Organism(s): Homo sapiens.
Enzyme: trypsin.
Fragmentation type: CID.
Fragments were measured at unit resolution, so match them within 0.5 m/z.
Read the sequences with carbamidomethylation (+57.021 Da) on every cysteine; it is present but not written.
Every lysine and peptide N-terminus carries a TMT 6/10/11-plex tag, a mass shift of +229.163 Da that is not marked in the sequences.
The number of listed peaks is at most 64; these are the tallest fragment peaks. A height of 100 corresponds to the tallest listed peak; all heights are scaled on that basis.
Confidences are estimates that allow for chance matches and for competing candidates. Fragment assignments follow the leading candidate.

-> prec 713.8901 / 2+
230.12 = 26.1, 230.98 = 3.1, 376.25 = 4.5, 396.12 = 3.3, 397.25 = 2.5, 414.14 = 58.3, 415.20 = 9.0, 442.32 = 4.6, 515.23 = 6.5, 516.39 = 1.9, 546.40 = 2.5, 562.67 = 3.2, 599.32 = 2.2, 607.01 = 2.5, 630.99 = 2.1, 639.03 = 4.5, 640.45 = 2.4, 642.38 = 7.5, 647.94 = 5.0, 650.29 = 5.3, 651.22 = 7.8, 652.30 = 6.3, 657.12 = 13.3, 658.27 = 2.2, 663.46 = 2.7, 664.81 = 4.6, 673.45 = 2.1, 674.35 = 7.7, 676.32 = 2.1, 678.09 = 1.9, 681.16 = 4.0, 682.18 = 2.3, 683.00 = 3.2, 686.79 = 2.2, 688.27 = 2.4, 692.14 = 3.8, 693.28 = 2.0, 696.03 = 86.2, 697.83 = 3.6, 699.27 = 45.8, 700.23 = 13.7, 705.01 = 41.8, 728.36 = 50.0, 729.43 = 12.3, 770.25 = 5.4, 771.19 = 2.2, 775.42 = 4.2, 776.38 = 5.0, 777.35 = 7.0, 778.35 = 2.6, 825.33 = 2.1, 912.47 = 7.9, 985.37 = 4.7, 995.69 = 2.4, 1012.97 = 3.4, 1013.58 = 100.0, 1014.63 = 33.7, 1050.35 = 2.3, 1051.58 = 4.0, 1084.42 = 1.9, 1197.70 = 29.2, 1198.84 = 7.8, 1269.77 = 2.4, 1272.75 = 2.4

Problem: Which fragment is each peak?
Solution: 1013.58: b(8), 414.14: y(4), 728.36: b(5), 699.27: y(7), 705.01: prec-H2O++, 1014.63: b(8) isotope, 1197.70: b(10), 230.12: y(2), 700.23: y(7) isotope, 729.43: b(5) isotope, 415.20: y(4) isotope, 912.47: b(7), 1198.84: b(10) isotope, 515.23: y(5), 770.25: y(8), 985.37: y(10), 442.32: b(2), 396.12: y(4)-H2O, 640.45: b(4)-NH3, 771.19: y(8) isotope, 825.33: b(6), 516.39: y(5) isotope, 1084.42: y(11)

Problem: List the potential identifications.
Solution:
  IVSQAPSTPSPN: high, 99%